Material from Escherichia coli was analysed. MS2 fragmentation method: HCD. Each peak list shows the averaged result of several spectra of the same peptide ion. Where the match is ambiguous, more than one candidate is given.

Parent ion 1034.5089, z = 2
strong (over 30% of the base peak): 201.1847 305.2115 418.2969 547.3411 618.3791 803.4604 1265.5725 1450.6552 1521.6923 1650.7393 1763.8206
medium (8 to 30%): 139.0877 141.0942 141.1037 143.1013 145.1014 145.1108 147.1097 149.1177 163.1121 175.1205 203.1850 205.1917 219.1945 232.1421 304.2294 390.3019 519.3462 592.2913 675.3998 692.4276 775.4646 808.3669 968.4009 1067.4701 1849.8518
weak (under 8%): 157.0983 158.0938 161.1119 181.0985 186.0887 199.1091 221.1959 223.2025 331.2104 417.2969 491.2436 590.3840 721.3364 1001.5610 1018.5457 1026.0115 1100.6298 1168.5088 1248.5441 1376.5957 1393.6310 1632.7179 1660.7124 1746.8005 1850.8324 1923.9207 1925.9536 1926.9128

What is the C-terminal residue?
Arginine, symbol R.

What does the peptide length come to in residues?
Length: 16 residues.

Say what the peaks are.
* 175.1205 = y1
* 232.1421 = y2
* 331.2104 = y3
* 491.2436 = y4
* 592.2913 = y5
* 721.3364 = y6
* 808.3669 = y7
* 968.4009 = y8
* 1067.4701 = y9
* 1168.5088 = y10
* 1265.5725 = y11
* 1393.6310 = y12
* 1450.6552 = y13
* 1521.6923 = y14
* 1650.7393 = y15
* 418.2969 = b1
* 547.3411 = b2
* 618.3791 = b3
* 675.3998 = b4
* 803.4604 = b5
* 1001.5610 = b7
* 1100.6298 = b8
* 158.0938 = y1-NH3
* 1248.5441 = y11-NH3
* 1376.5957 = y12-NH3
* 1632.7179 = y15-H2O
* 390.3019 = a1
* 519.3462 = a2
* 590.3840 = a3
* 775.4646 = a5
* 1026.0115 = prec-NH3^2
* 157.0983 = VG internal
* 181.0985 = PT-H2O internal
* 186.0887 = GQ internal
* 199.1091 = PT internal
* 305.2115 = intact tag

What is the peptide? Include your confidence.
[iTRAQ8plex]-IEAGQPTVC[Carbamidomethyl]SETC[Carbamidomethyl]VGR
Estimated probability: 0.99
Lower-ranked matches: nothing close

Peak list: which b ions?
b1, b2, b3, b4, b5, b7 and b8.